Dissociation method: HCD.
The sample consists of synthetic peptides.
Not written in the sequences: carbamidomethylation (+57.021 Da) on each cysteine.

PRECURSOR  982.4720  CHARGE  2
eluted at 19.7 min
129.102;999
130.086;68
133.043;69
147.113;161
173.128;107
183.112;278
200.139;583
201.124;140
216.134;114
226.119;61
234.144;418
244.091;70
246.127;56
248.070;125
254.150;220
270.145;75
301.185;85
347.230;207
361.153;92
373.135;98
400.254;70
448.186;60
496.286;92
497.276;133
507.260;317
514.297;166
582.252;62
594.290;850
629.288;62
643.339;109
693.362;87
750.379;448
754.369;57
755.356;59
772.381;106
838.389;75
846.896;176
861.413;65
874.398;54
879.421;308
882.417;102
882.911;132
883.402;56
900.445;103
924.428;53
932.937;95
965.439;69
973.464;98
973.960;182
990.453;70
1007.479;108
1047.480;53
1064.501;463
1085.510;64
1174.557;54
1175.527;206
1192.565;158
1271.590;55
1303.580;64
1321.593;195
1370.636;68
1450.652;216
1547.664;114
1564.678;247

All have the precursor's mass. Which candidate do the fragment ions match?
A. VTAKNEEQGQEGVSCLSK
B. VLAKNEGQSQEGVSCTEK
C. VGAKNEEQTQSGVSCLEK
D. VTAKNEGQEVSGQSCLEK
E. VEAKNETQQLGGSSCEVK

Answer: A, VTAKNEEQGQEGVSCLSK.

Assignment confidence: 0.99
Peak labels:
* 129.102 = y1-H2O
* 594.290 = y5
* 200.139 = int AK
* 1064.501 = y10
* 750.379 = y7
* 234.144 = y2
* 507.260 = y4
* 879.421 = y8
* 183.112 = b2-H2O
* 1564.678 = y14
* 254.150 = b3-H2O
* 1450.652 = y13
* 347.230 = y3
* 1175.527 = y11-NH3
* 1321.593 = y12
* 973.960 = precursor-NH3++
* 846.896 = y15++
* 514.297 = b5
* 147.113 = y1
* 1192.565 = y11
* 201.124 = b2
* 497.276 = b5-NH3
* 882.911 = y16++ iso1
* 248.070 = int SC
* 216.134 = y2-H2O
* 1547.664 = y14-NH3
* 643.339 = b6
* 1007.479 = y9
* 173.128 = a2
* 772.381 = b7
* 900.445 = b8
* 882.417 = y16++
* 373.135 = int NEE
* 973.464 = precursor-H2O++
* 932.937 = y17++
* 361.153 = int SCL
* 496.286 = b5-H2O
* 693.362 = y6
* 301.185 = int TAK
* 838.389 = y15-NH3++
* 244.091 = int NE
* 400.254 = b4
* 990.453 = y9-NH3
* 133.043 = immonium C(cam)
* 130.086 = y1-NH3
* 1370.636 = b13
* 861.413 = y8-H2O
* 1085.510 = b10
* 1303.580 = y12-H2O
* 448.186 = int SCLS
* 755.356 = b7-NH3
* 754.369 = b7-H2O
* 883.402 = b8-NH3
* 1271.590 = b12
* 1174.557 = y11-H2O
* 924.428 = y17-NH3++
* 1047.480 = y10-NH3